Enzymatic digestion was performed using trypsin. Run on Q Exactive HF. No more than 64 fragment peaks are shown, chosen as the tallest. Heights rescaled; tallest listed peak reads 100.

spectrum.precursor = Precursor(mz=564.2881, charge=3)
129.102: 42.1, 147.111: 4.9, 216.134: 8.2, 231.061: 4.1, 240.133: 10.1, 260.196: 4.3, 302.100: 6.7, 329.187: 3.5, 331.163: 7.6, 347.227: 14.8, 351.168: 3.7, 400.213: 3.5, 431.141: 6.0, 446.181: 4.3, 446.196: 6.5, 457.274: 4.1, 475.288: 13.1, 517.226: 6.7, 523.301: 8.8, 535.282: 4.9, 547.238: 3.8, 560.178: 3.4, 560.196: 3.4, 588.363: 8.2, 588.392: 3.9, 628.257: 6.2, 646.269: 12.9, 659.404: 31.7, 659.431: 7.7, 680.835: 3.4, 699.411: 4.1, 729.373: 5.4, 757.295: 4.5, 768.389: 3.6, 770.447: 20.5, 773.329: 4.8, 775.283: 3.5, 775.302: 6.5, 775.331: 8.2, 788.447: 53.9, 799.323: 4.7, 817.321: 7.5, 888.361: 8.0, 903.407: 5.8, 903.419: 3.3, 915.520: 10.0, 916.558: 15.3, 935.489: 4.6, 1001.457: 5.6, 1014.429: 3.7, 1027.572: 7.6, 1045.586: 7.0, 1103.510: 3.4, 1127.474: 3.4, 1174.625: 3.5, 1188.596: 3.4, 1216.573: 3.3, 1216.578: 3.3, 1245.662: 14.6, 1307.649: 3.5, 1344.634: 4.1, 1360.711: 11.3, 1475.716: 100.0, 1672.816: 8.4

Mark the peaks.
{"147.111": "y1", "260.196": "y2", "347.227": "y3", "475.288": "y4", "588.363": "y5", "659.404": "y6", "788.447": "y7", "916.558": "y8", "1045.586": "y9", "523.301": "y9++", "1174.625": "y10", "1245.662": "y11", "1360.711": "y12", "1475.716": "y13", "216.134": "b2", "331.163": "b3", "446.181": "b4", "517.226": "b5", "646.269": "b6", "775.302": "b7", "903.407": "b8", "1216.573": "b11", "1344.634": "b12", "129.102": "y1-H2O", "457.274": "y4-H2O", "770.447": "y7-H2O", "1027.572": "y9-H2O", "729.373": "y13-H2O++", "628.257": "b6-H2O", "757.295": "b7-H2O", "1014.429": "b9-H2O", "231.061": "internal-DD", "302.100": "internal-DDA", "431.141": "internal-DDAE"}

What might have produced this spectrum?
SKDDAEEKEAIQSLK
Probability correct: 0.99
Other contenders: none

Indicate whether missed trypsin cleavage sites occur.
2 found, after K2 and K8.

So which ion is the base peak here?
mz=1475.716; ion=y13; description=the last 13 residues (DDAEEKEAIQSLK), charge 1+

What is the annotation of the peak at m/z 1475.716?
The m/z 1475.716 peak is y13, meaning the last 13 residues (DDAEEKEAIQSLK), charge 1+.

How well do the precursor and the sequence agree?
Compared with the calculated m/z (564.2880), the error amounts to +0.2 ppm.